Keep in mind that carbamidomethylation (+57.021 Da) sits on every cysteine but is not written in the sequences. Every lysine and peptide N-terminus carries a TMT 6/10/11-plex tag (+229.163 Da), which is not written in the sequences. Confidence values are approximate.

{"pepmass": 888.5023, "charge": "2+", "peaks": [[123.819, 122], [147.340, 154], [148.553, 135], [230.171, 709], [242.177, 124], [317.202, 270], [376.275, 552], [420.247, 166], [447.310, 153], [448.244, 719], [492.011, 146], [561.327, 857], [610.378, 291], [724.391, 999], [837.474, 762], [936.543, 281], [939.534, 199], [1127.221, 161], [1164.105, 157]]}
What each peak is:
* 724.391 = b4
* 561.327 = b3
* 837.474 = b5
* 448.244 = b2
* 230.171 = cleaved tag
* 376.275 = y1
* 610.378 = y3
* 936.543 = b6
* 317.202 = b1
* 939.534 = y6
* 420.247 = a2
* 447.310 = y2
Shortlist:
1) SMLYLVTEYAK: 99%
Mass error: -2.5 ppm | Backbone bonds with an ion: 9 of 10 | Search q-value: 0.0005 | Source protein: Serine/threonine-protein kinase SIK2 (SIK2, Q9H0K1) | Residues: 90-100 | Organism: Homo sapiens

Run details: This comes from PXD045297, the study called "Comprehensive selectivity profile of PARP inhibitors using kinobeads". This one is from Homo sapiens. Conditions of this sample: material: lysate mix of HEK293, K-562, HepG2 cells and placenta; method: kinobeads pull-down, TMT labelled. Protein cleavage by trypsin.